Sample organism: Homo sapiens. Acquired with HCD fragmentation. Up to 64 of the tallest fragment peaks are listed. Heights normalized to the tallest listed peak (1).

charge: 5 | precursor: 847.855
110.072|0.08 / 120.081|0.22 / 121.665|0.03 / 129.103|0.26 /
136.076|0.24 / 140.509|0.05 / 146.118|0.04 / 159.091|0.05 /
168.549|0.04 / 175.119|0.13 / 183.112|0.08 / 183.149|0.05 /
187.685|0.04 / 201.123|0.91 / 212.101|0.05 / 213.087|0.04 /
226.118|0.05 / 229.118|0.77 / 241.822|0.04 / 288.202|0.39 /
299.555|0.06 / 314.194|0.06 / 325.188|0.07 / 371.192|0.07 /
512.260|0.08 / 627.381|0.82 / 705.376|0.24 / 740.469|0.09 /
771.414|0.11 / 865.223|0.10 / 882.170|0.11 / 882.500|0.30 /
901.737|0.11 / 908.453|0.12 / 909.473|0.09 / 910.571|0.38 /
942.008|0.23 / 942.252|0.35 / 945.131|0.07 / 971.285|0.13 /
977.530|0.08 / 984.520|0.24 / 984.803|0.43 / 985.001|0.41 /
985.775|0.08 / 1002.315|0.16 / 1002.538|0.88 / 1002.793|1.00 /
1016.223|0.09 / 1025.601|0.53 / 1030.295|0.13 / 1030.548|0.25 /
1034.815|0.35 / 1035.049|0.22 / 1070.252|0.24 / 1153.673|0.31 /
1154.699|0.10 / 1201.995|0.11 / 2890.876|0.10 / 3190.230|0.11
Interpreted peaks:
| m/z | ion |
|---|---|
| 175.119 | y1 |
| 288.202 | y2 |
| 627.381 | y5 |
| 314.194 | y5++ |
| 740.469 | y6 |
| 910.571 | y8 |
| 1025.601 | y9 |
| 882.170 | y22+++ |
| 229.118 | b2 |
| 201.123 | a2 |
| 371.192 | EAGL internal |
| 110.072 | imm(H) |
| 136.076 | imm(Y) |
| 159.091 | imm(W) |
| 882.500 | y22+++ isotope |
Candidate sequences:
  VEAGLYGSHLYVWDWQRHEIVQTLSLKDGLIPLEIR at M+1 [90%]
PTMs: none
Share of listed intensity explained: 38%
Bond coverage: 8 of 35
Measured neutral mass: 4234.239 Da (M+1 peak)
Residues whose order the peaks leave open: V1-E2, A3-D14, W15-K27, G29-L30, P32-E34